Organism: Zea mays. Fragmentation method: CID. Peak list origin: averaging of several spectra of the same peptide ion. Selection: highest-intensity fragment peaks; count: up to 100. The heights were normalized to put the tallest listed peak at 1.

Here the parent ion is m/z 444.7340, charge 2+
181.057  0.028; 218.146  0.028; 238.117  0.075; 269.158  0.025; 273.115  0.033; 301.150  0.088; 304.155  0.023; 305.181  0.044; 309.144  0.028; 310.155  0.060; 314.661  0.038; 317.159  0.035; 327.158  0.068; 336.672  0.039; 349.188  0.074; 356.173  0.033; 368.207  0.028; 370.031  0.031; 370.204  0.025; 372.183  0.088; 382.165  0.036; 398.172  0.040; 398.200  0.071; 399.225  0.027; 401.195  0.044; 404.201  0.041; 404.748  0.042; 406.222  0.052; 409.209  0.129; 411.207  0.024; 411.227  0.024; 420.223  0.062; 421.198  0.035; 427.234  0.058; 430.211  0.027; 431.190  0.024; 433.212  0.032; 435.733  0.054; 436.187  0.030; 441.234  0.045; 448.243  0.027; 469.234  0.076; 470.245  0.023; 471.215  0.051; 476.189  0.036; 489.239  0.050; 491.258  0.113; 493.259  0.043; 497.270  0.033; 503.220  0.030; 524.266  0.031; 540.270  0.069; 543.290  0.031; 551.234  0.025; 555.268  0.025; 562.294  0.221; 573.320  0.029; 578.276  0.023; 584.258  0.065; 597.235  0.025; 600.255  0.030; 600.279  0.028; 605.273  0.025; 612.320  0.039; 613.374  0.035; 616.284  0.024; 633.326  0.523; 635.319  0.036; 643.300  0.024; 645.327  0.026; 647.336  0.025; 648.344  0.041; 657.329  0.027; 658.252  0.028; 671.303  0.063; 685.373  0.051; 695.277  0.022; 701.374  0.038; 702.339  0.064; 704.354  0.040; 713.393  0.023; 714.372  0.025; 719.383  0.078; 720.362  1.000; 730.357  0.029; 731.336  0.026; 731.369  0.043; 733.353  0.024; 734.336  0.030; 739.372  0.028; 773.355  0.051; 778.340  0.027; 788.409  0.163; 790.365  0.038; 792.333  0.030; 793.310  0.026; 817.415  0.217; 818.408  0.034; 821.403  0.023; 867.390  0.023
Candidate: APSAAAAMAK
Confidence in the match: very strong
Other possibilities: n/a
Modifications: none | Theoretical neutral mass: 887.4535 Da | Matched intensity: 53% | Bonds covered: 8 of 9 | Order not fixed by the main ion series: A9-K10
Matched peaks:
- y(2), 218.146
- b(3)-H2O, 238.117
- int(SAAA), 301.150
- b(4)-H2O, 309.144
- b(4), 327.158
- y(3), 349.188
- a(5), 370.204
- b(5), 398.200
- y(9)^2+, 409.209
- y(4), 420.223
- prec-H2O^2+, 435.733
- a(6), 441.234
- b(6), 469.234
- b(6) 13C, 470.245
- y(5), 491.258
- b(7), 540.270
- y(6), 562.294
- y(7), 633.326
- b(8), 671.303
- y(8)-H2O, 702.339
- y(8), 720.362
- y(9), 817.415
- y(9) 13C, 818.408